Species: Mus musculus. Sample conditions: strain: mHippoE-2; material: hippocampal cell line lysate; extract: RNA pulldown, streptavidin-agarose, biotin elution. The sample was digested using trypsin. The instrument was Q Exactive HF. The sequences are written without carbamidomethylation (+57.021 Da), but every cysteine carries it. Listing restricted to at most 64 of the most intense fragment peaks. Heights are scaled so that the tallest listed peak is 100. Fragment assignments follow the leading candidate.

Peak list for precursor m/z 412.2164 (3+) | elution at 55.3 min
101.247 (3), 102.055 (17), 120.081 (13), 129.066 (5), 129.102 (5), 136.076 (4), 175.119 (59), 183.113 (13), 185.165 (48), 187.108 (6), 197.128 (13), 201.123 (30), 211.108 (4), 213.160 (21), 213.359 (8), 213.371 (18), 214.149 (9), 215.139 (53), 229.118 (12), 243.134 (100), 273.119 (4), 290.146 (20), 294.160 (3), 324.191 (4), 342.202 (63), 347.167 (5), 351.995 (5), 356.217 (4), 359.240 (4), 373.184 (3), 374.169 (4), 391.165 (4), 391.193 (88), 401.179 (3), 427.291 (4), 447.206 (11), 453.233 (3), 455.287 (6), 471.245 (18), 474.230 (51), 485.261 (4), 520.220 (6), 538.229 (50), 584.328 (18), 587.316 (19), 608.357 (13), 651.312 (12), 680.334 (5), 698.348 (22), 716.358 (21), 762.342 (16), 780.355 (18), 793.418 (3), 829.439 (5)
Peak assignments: y1 +R 175.12; y2 +D 290.15; y3 +T 391.19; y4 +M(+15.99) 538.23; y5 +I 651.31; y6 +E 780.36; b2 +IE 243.13; b3 +V 342.20; b4 +I 455.29; b5 +E 584.33; y2-NH3 273.12; y3-H2O 373.18; y3-NH3 374.17; y4-CH4SO 474.23; y4-H2O 520.22; y5-CH4SO 587.32; y6-CH4SO 716.36; y6-H2O 762.34; y7-CH4SO 829.44; b3-H2O 324.19; a2 215.14; a4 427.29; internal VI-CO 185.17; internal EV-CO 201.12; internal EV-H2O 211.11; internal VI 213.16; internal EV 229.12; internal IEI 356.22; internal EVIE 471.25; Imm-E 102.06
Interpretation: IEVIEIM(+15.99)TDR (99%)
PTMs: oxidation on M7
Calculated monoisotopic mass: 1233.6275 Da
Error: -0.1 ppm
Explained intensity: 81%
Bond coverage: 8 of 9
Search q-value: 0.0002
Stretches of unproven order: I1-E2